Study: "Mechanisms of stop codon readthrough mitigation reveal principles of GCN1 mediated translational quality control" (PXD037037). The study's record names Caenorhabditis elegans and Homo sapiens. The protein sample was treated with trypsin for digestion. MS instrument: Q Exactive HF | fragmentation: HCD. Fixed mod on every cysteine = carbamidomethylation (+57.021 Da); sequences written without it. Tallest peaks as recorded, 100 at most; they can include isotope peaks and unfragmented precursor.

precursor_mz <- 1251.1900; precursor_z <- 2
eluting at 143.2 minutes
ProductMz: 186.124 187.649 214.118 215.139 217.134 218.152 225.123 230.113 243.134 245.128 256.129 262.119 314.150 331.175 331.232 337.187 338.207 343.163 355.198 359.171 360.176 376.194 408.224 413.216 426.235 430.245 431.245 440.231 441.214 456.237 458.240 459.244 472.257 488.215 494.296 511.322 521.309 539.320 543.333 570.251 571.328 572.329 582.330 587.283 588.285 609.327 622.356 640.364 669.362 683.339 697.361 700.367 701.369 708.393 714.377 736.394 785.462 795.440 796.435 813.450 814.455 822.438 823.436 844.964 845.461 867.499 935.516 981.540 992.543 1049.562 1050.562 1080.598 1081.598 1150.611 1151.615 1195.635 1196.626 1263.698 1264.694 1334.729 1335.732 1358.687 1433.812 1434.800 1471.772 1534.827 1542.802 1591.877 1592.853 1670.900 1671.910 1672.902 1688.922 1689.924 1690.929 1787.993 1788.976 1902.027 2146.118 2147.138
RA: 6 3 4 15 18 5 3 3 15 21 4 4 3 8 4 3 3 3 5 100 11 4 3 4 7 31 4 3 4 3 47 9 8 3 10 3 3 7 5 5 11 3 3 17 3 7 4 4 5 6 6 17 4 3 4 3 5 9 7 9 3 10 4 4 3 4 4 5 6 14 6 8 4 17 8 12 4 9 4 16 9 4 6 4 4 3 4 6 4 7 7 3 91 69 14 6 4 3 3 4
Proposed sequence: EILPFNVPGTVALTGGINVDYLAK (prob. 99%)
Modifications: none
Molecular formula: C116H185N27O34
Calculated mass: 2500.3577 Da
Explained intensity: 68%
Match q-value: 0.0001
Taxon: Caenorhabditis elegans
Neutral mass: 2500.365 Da
Order taken from the database: E1-I2, P4-F5, A23-K24
Assignments: a2 at 215.139, y2 at 218.152, b2-18 at 225.123, b2 at 243.134, int PGT at 256.129, y3 at 331.232, b3-18 at 338.207, int VPGT at 355.198, int PFN at 359.171, int PFN isotope at 360.176, int PGTVA at 426.235, int PFNV at 458.240, int PFNV isotope at 459.244, int LPFN at 472.257, y4 at 494.296, int PGTVAL at 539.320, b5-18 at 582.330, y5 at 609.327, b6-17 at 697.361, y6 at 708.393, b6 at 714.377, b7-18 at 795.440, b7 at 813.450, b7 isotope at 814.455, y7 at 822.438, y7 isotope at 823.436, y17^2 at 844.964, y17^2 isotope at 845.461, y8 at 935.516, y9 at 992.543, y10 at 1049.562, y10 isotope at 1050.562, y11 at 1150.611, y11 isotope at 1151.615, y12 at 1263.698, y12 isotope at 1264.694, y13 at 1334.729, y13 isotope at 1335.732, y14 at 1433.812, y15 at 1534.827, y16 at 1591.877, y17-18 at 1670.900, y17-18 isotope at 1671.910, y17-18 2nd isotope at 1672.902, y17 at 1688.922, y17 isotope at 1689.924, y17 2nd isotope at 1690.929, y18 at 1787.993, y19 at 1902.027, y21 at 2146.118, y21 isotope at 2147.138